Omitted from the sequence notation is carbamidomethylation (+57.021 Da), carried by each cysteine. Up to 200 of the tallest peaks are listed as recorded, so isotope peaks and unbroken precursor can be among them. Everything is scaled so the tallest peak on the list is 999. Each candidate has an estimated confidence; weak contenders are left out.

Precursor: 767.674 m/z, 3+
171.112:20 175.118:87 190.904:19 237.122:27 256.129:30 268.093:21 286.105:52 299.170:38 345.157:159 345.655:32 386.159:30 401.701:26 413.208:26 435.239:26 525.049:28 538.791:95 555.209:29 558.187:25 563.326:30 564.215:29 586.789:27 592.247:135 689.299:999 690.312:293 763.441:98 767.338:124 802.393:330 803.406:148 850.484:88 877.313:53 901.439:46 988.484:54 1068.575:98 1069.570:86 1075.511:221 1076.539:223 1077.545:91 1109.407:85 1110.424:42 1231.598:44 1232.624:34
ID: AVQNSCGCYSVSSVLPGCAER
Chance of being right: 99%
Backbone bonds with an ion: 11 of 20
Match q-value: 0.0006
Measured neutral mass: 2300.000 Da
Ions assigned:
b2 171.112
y1 175.118
b3 299.170
y6++ 345.157
y7++ 401.701
b4 413.208
y5 592.247
y6 689.299
y7 802.393
b8 877.313
y8 901.439
y9 988.484
y10 1075.511
b10-H2O 1109.407

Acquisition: Origin (species): Mus musculus. Enzyme: trypsin. Mass spectrometer: Q Exactive.